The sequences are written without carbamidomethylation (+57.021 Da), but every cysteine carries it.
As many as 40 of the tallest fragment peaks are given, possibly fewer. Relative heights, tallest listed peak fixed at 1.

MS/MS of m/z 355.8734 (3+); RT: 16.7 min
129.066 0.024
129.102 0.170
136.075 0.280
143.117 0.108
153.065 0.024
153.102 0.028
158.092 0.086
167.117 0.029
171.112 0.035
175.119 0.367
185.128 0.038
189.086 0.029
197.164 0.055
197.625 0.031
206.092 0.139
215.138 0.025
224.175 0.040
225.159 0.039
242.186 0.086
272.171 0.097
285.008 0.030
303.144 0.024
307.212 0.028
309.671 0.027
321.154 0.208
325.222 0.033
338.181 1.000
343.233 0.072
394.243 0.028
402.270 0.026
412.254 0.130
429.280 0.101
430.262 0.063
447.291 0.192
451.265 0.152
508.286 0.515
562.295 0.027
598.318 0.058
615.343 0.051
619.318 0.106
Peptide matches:
1. KLTSQGIYR (almost certain)
Modified residues: none; Theoretical neutral mass: 1064.5978 Da; Mass error: +0.5 ppm; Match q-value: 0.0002; From protein: Phosphatidylethanolamine N-methyltransferase (CHO2, P05374); Order not shown by the fragments: K1-L2
Fragment annotation:
ion	m/z
imm(Y)	136.075
int. GI-CO	143.117
y1-NH3	158.092
int. GI	171.112
y1	175.119
int. TS	189.086
int. LT	215.138
b2-H2O	224.175
b2-NH3	225.159
b2	242.186
y2-NH3	321.154
b3-H2O	325.222
y2	338.181
b3	343.233
a4	402.270
b4-H2O	412.254
b4	430.262
y3	451.265
y4	508.286
b6-NH3	598.318
b6	615.343
y5-NH3	619.318

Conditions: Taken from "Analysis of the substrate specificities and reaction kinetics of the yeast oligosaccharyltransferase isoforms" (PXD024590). In terms of species, the sample is from Saccharomyces cerevisiae. Recorded for this sample: strain: BY4742 derivative; material: purified oligosaccharyltransferase complex; genotype: OST3 complex only (ost6 deletion, OST3 overexpression, OST4-1D4 tag); extract: tryptic peptides, EndoH deglycosylated. The protease used was trypsin. MS2 spectra: HCD, acquired on Q Exactive.